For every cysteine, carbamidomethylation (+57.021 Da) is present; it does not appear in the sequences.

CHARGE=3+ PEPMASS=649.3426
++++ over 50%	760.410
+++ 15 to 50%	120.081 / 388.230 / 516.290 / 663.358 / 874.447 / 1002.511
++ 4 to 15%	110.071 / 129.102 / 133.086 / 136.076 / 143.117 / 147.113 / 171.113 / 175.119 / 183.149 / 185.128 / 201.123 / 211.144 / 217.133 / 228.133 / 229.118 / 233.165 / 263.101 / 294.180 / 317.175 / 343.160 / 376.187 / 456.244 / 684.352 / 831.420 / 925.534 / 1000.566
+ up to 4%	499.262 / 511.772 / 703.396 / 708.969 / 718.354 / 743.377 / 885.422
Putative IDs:
1. IGGIDIDFLGANPFQGGVR - 99%
PTMs: none
Calculated mass: 1945.0058 Da
Intensity explained: 73%
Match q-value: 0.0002
Protein: Trichohyalin isoform X1 (LOC102654166, A0A7M7MQD8)
Position in protein: 755-773
Matched peaks: 175.119 [y1+], 388.230 [y4+], 516.290 [y5+], 663.358 [y6+], 760.410 [y7+], 874.447 [y8+], 1002.511 [y10+], 171.113 [b2+], 228.133 [b3+], 456.244 [b5+], 684.352 [b7+], 831.420 [b8+], 499.262 [y5-NH3+], 743.377 [y7-NH3+], 143.117 [a2+], 201.123 [int ID-CO], 229.118 [int ID], 263.101 [int DF], 343.160 [int GGID], 376.187 [int IDF], 120.081 [F immonium]

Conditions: In terms of species, the sample is from Apis mellifera. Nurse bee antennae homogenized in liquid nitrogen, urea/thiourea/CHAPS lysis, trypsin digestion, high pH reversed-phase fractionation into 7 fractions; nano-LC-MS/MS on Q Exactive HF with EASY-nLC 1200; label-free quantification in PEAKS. The proteins were cleaved with trypsin.